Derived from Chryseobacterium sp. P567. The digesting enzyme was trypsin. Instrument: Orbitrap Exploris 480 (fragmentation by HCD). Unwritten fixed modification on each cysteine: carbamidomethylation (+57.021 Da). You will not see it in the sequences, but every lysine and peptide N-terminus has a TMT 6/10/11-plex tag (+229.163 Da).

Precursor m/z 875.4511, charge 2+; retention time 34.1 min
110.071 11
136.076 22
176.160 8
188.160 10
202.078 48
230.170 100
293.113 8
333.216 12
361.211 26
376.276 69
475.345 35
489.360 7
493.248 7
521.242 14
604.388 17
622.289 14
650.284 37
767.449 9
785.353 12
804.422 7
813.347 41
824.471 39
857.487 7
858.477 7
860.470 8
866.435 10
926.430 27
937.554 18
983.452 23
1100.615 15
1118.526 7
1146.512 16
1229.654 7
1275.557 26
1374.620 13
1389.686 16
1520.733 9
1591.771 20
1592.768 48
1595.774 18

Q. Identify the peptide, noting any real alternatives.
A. MCEYLGYEVK (0.99)

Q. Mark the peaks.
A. {"immonium Y": 136.076, "whole tag": 230.170, "internal-EY": 293.113, "a1+": 333.216, "b1+": 361.211, "y1+": 376.276, "y2+": 475.345, "a2+": 493.248, "b2+": 521.242, "y3+": 604.388, "a3+": 622.289, "b3+": 650.284, "y4+": 767.449, "a4+": 785.353, "b4+": 813.347, "y5+": 824.471, "b5+": 926.430, "y6+": 937.554, "b6+": 983.452, "y7+": 1100.615, "a7+": 1118.526, "b7+": 1146.512, "y8+": 1229.654, "b8+": 1275.557, "b9+": 1374.620, "y9+": 1389.686}

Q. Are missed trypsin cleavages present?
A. No, none.

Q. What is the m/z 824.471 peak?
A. That peak, m/z 824.471, is y5+: the last 5 residues (GYEVK), charge 1+.

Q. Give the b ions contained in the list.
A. b1, b2, b3, b4, b5, b6, b7, b8 and b9.

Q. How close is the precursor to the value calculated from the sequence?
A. The calculated m/z comes out at 875.4514, for an error of -0.4 ppm.